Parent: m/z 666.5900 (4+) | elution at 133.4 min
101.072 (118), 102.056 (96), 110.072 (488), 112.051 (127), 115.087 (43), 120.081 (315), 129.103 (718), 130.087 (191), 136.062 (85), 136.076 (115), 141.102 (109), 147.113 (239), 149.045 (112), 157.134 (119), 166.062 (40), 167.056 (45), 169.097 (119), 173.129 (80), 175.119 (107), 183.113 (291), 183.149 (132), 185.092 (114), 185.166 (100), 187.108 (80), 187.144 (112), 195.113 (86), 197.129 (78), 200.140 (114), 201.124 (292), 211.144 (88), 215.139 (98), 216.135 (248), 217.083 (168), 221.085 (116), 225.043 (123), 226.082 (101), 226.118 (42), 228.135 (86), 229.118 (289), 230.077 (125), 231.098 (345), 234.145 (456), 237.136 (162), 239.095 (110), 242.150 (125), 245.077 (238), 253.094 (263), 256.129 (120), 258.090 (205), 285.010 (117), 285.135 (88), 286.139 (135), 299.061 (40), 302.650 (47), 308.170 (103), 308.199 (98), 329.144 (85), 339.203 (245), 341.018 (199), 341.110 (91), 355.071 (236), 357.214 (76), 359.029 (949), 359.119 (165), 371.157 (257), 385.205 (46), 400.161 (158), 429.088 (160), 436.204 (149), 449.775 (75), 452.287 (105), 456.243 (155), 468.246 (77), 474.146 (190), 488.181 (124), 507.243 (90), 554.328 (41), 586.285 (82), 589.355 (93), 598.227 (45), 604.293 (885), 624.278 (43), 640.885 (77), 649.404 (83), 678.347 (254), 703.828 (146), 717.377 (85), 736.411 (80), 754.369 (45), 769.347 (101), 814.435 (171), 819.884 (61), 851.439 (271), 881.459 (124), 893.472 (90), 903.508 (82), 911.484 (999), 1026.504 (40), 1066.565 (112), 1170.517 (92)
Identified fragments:
147.113  y1
234.145  y2
436.204  y4
507.243  y5
604.293  y6
302.650  y6^2+
717.377  y7
814.435  y8
911.484  y9
456.243  y9^2+
1026.504  y10
881.459  y16^2+
229.118  b2
129.103  y1-H2O
130.087  y1-NH3
216.135  y2-H2O
586.285  y6-H2O
893.472  y9-H2O
201.124  a2
256.129  internal PAS
308.199  internal PPL
329.144  internal NDV
339.203  internal PLQ
341.110  internal DEN-H2O
359.119  internal DEN
371.157  internal PASD
400.161  internal FHD
452.287  internal PLQI
474.146  internal DEND
736.411  internal PLQIFH
101.072  immonium Q
102.056  immonium E
110.072  immonium H
120.081  immonium F
First choice: IDENDVSKPLQIFHDPPLPASDSK picked at isotope +1 (probable)
Modified residues: none
Theoretical neutral mass: 2661.3286 Da
Explained intensity: 48%
Bond coverage: 11 of 23
Protein match: Mediator of RNA polymerase II transcription subunit 14 (MED14, O60244)

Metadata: Sample species: Homo sapiens. The sample: strain: HUVEC (primary human umbilical vein endothelial cells); material: endothelial cells; treatment: interleukin 1-beta; extract: nuclear protein fraction; method: label-free DDA, Q Exactive. Cleaved with trypsin. Method used for fragmentation: HCD.